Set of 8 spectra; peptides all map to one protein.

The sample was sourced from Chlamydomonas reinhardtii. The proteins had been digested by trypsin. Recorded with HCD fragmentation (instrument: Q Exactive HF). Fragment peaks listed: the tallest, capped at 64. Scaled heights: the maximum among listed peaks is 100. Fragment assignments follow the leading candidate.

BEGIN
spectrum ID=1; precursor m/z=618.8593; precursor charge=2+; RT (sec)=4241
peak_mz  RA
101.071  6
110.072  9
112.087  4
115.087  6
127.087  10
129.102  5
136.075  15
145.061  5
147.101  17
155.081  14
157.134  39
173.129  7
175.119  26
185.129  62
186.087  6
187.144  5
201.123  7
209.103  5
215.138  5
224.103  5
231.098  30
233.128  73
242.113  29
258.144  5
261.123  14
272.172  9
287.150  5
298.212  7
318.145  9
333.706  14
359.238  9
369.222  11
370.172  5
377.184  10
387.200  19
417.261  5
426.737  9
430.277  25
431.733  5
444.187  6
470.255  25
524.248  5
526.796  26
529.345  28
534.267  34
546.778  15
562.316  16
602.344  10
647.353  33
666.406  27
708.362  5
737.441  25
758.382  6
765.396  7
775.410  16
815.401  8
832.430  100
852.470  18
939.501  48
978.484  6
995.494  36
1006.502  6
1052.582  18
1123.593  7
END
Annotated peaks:
  185.129 b2
  939.501 y9
  157.134 a2
  529.345 y5
  666.406 y6
  175.119 y1
  526.796 y10 2+
  430.277 y4
  737.441 y7
  470.255 y9 2+
  1052.582 y10
  852.470 y8
  562.316 y11 2+
  333.706 y6 2+
  369.222 y7 2+
  110.072 imm H
  426.737 y8 2+
  359.238 y3
  201.123 int LS
  298.212 b3
  173.129 int LS-CO
  209.103 int AH
  708.362 b7
  112.087 imm R-NH3
Peptide call: LALSDAHVAALR
Probability: 99%

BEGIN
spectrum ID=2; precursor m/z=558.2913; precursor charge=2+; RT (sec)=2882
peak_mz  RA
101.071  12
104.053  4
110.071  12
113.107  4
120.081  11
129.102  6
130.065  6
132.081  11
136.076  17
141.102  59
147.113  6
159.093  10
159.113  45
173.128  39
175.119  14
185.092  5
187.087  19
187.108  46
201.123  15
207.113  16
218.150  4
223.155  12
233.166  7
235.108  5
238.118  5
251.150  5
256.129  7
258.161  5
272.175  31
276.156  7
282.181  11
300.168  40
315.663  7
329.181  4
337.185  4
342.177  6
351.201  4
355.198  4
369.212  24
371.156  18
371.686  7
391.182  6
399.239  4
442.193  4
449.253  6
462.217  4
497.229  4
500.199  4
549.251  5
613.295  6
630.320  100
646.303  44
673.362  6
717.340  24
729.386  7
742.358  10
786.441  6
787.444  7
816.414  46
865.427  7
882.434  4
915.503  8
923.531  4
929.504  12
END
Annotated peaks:
  816.414 y8
  646.303 y6
  300.168 b2
  272.175 a2
  717.340 y7
  371.156 int PSAD
  159.093 imm W
  276.156 y2
  256.129 int APS
  391.182 y3
  147.113 y1
  129.102 y1-H2O
  238.118 int APS-H2O
  549.251 y5
  399.239 b3
  500.199 int PSADE
  355.198 int VAPS
  462.217 y4
Peptide call: LWVAPSADEK
Probability: 99%

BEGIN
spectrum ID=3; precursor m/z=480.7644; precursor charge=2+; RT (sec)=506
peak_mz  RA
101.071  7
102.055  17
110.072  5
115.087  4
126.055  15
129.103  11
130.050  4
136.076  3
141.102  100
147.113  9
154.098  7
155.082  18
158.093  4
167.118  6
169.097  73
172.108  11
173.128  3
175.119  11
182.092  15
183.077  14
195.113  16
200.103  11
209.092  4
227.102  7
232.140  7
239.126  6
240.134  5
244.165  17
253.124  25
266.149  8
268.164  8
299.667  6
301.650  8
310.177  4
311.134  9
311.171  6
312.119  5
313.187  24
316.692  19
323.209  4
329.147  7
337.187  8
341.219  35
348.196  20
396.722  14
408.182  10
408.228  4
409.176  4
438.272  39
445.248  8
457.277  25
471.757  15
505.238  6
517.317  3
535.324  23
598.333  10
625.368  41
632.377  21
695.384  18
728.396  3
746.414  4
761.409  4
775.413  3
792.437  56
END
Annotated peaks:
  438.272 y4
  341.219 y3
  535.324 y5
  632.377 y6
  316.692 y6 2+
  102.055 imm E
  244.165 y2
  182.092 b2-H2O
  471.757 precursor-H2O 2+
  183.077 b2-NH3
  200.103 b2
  172.108 a2
  129.103 y1-H2O
  311.134 b3-H2O
  147.113 y1
  268.164 y5 2+
  329.147 b3
  101.071 a1
  505.238 b5-H2O
  312.119 b3-NH3
  323.209 y3-H2O
  409.176 b4-NH3
Peptide call: QAEPPPPPK
Probability: 99%

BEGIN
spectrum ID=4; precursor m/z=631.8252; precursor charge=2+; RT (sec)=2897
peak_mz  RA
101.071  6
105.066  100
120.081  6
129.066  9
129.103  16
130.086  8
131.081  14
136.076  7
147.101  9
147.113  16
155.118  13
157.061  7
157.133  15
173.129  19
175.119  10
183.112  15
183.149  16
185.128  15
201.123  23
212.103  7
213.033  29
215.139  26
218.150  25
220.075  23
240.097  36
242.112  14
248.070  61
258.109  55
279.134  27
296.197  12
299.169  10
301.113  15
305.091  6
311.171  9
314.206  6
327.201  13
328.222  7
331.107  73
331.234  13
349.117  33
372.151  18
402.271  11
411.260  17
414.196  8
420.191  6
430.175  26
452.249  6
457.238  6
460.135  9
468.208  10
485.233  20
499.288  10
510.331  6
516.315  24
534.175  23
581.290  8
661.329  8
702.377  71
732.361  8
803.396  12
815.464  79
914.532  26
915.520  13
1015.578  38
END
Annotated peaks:
  815.464 y8
  331.107 b3-H2O
  702.377 y7
  248.070 b2
  1015.578 y10
  349.117 b3
  430.175 b4-H2O
  914.532 y9
  218.150 y2
  516.315 y5
  220.075 a2
  201.123 y2-NH3
  372.151 int ADNA
  147.113 y1
  129.103 y1-H2O
  157.133 int LA-CO
  185.128 int LA
  301.113 int ADN
  331.234 y3
  402.271 y4
  499.288 y5-NH3
  299.169 int NAL
  414.196 int LADN
  130.086 y1-NH3
  314.206 y3-NH3
Peptide call: SC[Carbamidomethyl]TVLADNALAK
Probability: 99%

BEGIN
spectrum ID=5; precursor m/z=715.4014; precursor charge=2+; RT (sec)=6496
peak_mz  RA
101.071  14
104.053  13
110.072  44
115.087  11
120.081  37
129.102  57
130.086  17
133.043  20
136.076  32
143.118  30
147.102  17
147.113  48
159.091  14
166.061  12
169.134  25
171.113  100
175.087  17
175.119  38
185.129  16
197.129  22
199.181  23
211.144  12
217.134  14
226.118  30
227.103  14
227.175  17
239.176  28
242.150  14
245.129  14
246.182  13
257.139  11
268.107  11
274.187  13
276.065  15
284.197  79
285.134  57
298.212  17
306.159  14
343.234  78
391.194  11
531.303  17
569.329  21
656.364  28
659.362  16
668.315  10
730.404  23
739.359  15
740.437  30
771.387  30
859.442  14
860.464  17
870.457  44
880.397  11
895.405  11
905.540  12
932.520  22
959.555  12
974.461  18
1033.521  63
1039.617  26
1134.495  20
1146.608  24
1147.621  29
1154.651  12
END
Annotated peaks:
  171.113 b2
  284.197 b3
  343.234 y3
  1033.521 y9
  129.102 y1-H2O
  147.113 y1
  870.457 y8
  136.076 imm Y
  771.387 y7
  143.118 a2
  1147.621 y10 M+1
  656.364 y6
  1146.608 y10
  569.329 y5
  130.086 y1-NH3
  298.212 int ALL
  246.182 y2
Peptide call: VALLYVDSPEPVK
Probability: 99%
Likely also present: VSC[Carbamidomethyl]HALASSVC[Carbamidomethyl]DEAQAWVR [z=3] - y1 175.119, y2 274.187, y4 531.303, y5 659.362, b6 668.315, y6 730.404, b7 739.359, y7 859.442, y9 1134.495

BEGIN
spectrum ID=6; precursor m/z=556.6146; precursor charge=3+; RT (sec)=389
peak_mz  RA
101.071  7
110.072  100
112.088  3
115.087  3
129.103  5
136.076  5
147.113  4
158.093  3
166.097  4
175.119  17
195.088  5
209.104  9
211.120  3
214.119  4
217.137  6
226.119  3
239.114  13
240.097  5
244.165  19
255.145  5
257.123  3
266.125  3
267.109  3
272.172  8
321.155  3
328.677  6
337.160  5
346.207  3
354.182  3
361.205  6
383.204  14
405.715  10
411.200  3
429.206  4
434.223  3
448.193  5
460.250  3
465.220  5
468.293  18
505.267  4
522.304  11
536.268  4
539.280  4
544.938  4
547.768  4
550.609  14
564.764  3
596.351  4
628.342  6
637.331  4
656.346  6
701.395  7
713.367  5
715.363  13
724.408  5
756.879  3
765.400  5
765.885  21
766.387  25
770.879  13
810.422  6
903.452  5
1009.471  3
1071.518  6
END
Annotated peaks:
  110.072 imm H
  766.387 y13 2+ M+1
  765.885 y13 2+
  175.119 y1
  383.204 b7 2+
  550.609 precursor-H2O 3+
  715.363 y12 2+
  239.114 b2
  522.304 y4
  209.104 int AH
  1071.518 y9
  765.400 b7
  136.076 imm Y
  637.331 y5
  536.268 y9 2+
  756.879 y13-H2O 2+
  158.093 y1-NH3
  460.250 int TTTR
  112.088 imm R-NH3
  321.155 y2-NH3
  564.764 b10-H2O 2+
  211.120 a2
  267.109 int HE
Peptide call: HTTTRPAHEDALYR
Probability: 99%

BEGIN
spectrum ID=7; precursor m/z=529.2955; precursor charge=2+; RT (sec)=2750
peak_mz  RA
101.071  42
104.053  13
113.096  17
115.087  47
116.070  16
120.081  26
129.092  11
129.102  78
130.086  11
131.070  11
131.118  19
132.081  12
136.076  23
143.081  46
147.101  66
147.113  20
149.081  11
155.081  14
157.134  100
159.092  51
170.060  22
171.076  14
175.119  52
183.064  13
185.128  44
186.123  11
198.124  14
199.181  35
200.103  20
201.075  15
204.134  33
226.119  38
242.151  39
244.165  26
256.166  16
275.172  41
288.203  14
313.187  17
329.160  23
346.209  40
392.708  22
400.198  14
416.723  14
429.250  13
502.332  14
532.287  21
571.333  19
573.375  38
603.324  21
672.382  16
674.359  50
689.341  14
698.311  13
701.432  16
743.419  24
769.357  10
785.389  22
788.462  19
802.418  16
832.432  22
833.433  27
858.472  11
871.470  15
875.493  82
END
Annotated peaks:
  129.102 y1-H2O
  159.092 imm W
  674.359 y7
  115.087 a2
  143.081 b2
  101.071 imm Q
  275.172 y3
  346.209 y4
  204.134 y2
  329.160 int AAW
  785.389 y8-NH3
  603.324 y6
  532.287 y5
  147.113 y1
  200.103 int AAG
  313.187 int ALQ
  802.418 y8
  256.166 b3
  400.198 int AAWA
  186.123 y2-H2O
  130.086 y1-NH3
Peptide call: AALQAAWAAGK
Probability: 99%

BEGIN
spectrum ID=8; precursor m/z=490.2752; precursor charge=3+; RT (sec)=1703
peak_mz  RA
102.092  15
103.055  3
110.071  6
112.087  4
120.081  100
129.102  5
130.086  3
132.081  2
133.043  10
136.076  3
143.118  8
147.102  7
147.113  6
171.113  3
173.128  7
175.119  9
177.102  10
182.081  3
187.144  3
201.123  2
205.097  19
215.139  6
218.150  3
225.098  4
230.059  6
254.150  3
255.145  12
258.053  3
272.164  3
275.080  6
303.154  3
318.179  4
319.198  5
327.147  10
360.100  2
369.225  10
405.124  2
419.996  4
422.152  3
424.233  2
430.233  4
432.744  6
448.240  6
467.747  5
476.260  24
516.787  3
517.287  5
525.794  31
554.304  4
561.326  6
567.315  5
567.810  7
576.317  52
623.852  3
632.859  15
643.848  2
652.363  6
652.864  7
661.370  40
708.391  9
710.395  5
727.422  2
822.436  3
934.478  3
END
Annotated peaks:
  120.081 imm F
  576.317 y10 2+
  661.370 y12 2+
  525.794 y9 2+
  476.260 y8 2+
  205.097 b2
  632.859 y11 2+
  255.145 y2-NH3
  369.225 y3
  177.102 a2
  175.119 y1
  143.118 int GL-CO
  652.864 y12-H2O 2+ M+1
  173.128 int TV-CO
  567.810 y10-NH3 2+
  215.139 int LT
  432.744 y7 2+
  652.363 y12-H2O 2+
  110.071 imm H
  710.395 y6-NH3
  567.315 y10-H2O 2+
  467.747 y8-NH3 2+
  112.087 imm R-NH3
  225.098 int SH
  318.179 b3
  171.113 int GL
  934.478 y8-NH3
  187.144 int LT-CO
  623.852 y11-H2O 2+
  516.787 y9-H2O 2+
  727.422 y6
  201.123 int TV
  424.233 y7-NH3 2+
Peptide call: FGLTVSHTTRPPR
Probability: 99%

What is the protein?
adenylate kinase (CHLRE_12g519950v5, A0A2K3D425).